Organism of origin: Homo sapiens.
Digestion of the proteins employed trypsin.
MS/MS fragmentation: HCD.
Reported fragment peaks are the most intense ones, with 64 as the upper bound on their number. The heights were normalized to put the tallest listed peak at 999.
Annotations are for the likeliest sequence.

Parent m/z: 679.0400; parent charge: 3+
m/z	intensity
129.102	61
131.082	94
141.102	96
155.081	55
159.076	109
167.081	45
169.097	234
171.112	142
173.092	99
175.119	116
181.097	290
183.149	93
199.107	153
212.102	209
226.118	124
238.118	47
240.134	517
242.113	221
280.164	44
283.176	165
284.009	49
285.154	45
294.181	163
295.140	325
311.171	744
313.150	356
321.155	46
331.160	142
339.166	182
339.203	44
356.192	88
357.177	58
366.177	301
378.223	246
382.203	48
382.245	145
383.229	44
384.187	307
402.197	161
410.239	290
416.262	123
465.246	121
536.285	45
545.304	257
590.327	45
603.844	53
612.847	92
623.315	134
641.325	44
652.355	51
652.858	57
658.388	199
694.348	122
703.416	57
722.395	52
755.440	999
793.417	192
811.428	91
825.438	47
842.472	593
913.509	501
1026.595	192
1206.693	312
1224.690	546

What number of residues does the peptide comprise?
The peptide is 21 residues long.

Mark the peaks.
175.119 y1 +R | 416.262 y3 +QL | 545.304 y4 +E | 658.388 y5 +L | 755.440 y6 +P | 378.223 y6^2+ | 842.472 y7 +S | 913.509 y8 +A | 1026.595 y9 +L | 1224.690 y11 +PT | 612.847 y11^2+ | 159.076 b2 +AS | 331.160 b4 +AT | 402.197 b5 +A | 641.325 b8 +PAA | 811.428 b10 +AV | 825.438 y7-17 | 1206.693 y11-18 | 603.844 y11-18^2+ | 212.102 b3-18 | 313.150 b4-18 | 384.187 b5-18 | 623.315 b8-18 | 694.348 b9-18 | 793.417 b10-18 | 131.082 a2 | 141.102 int(AP-28) | 155.081 int(AT-18) | 169.097 int(AP) | 171.112 int(AV) | 173.092 int(AT) | 181.097 int(PT-18) | 199.107 int(PT) | 240.134 int(APA) | 311.171 int(APAA) | 339.203 int(AAVP) | 383.229 int(PTLA) | 410.239 int(PAAAV)

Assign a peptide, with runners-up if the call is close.
ASATAPAAAVPTLASPLEQLR (0.99)

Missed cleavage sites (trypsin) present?
No.

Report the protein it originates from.
Cyclin-D1-binding protein 1 (CCNDBP1, O95273), residues 2 to 22.

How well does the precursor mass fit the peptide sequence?
Since the calculated m/z is 679.0443, the error works out to -6.3 ppm.

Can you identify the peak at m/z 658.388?
That peak, m/z 658.388, is y5: the last 5 residues (LEQLR), charge 1+.